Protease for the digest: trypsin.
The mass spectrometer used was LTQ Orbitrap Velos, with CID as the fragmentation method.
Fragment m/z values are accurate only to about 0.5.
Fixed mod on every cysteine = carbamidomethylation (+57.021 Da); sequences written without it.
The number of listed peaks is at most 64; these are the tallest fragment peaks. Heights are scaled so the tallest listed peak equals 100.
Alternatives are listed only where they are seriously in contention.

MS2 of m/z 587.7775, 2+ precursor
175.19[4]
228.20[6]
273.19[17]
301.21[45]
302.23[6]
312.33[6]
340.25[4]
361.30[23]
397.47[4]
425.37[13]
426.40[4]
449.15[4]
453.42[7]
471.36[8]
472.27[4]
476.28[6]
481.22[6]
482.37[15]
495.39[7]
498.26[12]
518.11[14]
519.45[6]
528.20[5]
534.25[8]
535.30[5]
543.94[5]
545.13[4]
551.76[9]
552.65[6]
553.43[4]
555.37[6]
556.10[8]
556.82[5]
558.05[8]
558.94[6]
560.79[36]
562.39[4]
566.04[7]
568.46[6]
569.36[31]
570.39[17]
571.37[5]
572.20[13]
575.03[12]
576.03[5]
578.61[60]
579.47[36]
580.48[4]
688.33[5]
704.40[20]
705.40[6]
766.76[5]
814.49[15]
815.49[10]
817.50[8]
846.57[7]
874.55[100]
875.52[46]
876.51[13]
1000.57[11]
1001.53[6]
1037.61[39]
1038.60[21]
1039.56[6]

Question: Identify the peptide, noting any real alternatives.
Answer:
- HYGIDLDADR | confident, 99%

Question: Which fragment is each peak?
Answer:
y1 175.19
y3 361.30
y4 476.28
y6 704.40
y7 817.50
y8 874.55
y9 1037.61
y9^2 519.45
b2 301.21
b4 471.36
b7 814.49
b9 1000.57
b3-H2O 340.25
b4-H2O 453.42
a2 or y2-NH3 273.19
precursor-H2O^2 578.61
y6 isotope 705.40
y8 isotope 875.52
b9 isotope 1001.53
y9 isotope 1038.60

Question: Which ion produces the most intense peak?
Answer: m/z 874.55 = y8; the last 8 residues (GIDLDADR), charge 1+.

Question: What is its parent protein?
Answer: 40S ribosomal protein S8 (LINF_240026900, A0A6L0XF63), residues 116 to 125.

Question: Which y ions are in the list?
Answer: y1, y3, y4, y6, y7, y8 and y9.